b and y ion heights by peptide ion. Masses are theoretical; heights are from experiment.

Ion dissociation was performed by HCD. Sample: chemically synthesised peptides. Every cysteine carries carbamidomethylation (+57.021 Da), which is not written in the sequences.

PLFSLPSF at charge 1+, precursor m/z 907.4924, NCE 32
166.086/52 y1
211.144/1000 b2
253.118/104 y2
350.171/604 y3
358.213/510 b3
445.245/698 b4
463.255/73 y4
558.329/135 b5
742.413/31 b7

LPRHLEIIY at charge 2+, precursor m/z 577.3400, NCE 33
182.081/120 y1
252.656/10 b4++
295.165/130 y2
309.198/60 b5++
367.245/20 b3
373.719/1000 b6++
430.261/580 b7++
486.803/60 b8++
504.304/110 b4
617.388/80 b5
746.431/860 b6
859.515/570 b7
972.599/70 b8
1040.589/20 y8

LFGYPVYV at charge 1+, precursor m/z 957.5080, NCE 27
261.160/120 b2
281.150/410 y2
318.181/220 b3
477.271/1000 y4
481.245/70 b4
578.297/50 b5
640.334/40 y5
677.366/150 b6
697.356/10 y6
840.429/60 b7

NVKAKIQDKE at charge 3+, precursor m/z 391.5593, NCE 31
148.060/220 y1
214.119/120 b2
276.155/180 y2
342.214/20 b3
380.714/50 y6++
391.182/220 y3
413.251/50 b4
416.232/200 y7++
480.280/1000 y8++
519.241/150 y4
529.814/230 y9++
632.325/150 y5
760.420/100 y6
831.457/170 y7

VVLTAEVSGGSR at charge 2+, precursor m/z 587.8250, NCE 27
175.119/30 y1
199.144/930 b2
262.151/10 y2
312.228/210 b3
319.172/20 y3
376.194/200 y4
381.691/20 y8++
413.276/120 b4
432.215/40 y9++
463.226/430 y5
484.313/50 b5
488.757/210 y10++
538.291/20 y11++
562.294/360 y6
613.356/80 b6
691.337/550 y7
712.424/20 b7
762.374/710 y8
799.456/10 b8
863.422/990 y9
976.506/1000 y10
1075.574/40 y11

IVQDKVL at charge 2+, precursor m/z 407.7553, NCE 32
132.102/452 y1
213.160/709 b2
231.170/145 y2
292.674/65 b5++
301.679/65 y5++
359.265/468 y3
474.292/613 y4
584.340/1000 b5
602.351/742 y5
683.409/145 b6
701.419/500 y6

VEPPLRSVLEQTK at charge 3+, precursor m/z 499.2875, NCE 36
147.113/230 y1
229.118/320 b2
248.160/280 y2
376.219/70 y3
505.262/60 y4
537.319/60 y9++
585.846/1000 y10++
618.346/60 y5
634.372/900 y11++
698.893/20 y12++
804.446/30 y7
1073.631/20 y9
1170.684/110 y10